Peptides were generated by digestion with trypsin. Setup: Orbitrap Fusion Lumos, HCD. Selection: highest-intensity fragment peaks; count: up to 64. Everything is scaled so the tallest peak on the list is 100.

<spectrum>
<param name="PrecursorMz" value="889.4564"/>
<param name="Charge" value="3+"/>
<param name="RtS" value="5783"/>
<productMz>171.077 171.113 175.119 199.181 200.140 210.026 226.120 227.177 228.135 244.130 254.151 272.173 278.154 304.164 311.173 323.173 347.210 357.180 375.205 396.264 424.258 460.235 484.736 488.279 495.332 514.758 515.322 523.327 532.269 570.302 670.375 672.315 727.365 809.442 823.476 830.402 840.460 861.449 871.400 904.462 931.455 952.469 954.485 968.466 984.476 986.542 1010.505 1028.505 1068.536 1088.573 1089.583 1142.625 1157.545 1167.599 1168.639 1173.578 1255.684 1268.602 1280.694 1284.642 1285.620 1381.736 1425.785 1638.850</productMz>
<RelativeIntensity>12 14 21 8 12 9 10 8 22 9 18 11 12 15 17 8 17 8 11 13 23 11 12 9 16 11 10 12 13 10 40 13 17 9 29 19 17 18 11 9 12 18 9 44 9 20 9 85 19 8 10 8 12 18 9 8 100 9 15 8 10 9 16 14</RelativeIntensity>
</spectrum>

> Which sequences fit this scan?
LGGFLLVLHSQTDQEPTC(+57.02)PLGMPR
Chance of being right: 99%

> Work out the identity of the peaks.
y1 = 175.119 | y2 = 272.173 | y4 = 460.235 | y6 = 670.375 | y7 = 830.402 | y8 = 931.455 | y9 = 1028.505 | y9 2+ = 514.758 | y10 = 1157.545 | y11 = 1285.620 | b2 = 171.113 | b3 = 228.135 | b4 = 375.205 | b13 = 1381.736 | b15 = 1638.850 | y9-H2O = 1010.505 | a3 = 200.140 | a4 = 347.210

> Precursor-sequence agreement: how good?
The mass error is +4.4 ppm, as the calculated m/z is 889.4525.

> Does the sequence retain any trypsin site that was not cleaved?
Zero.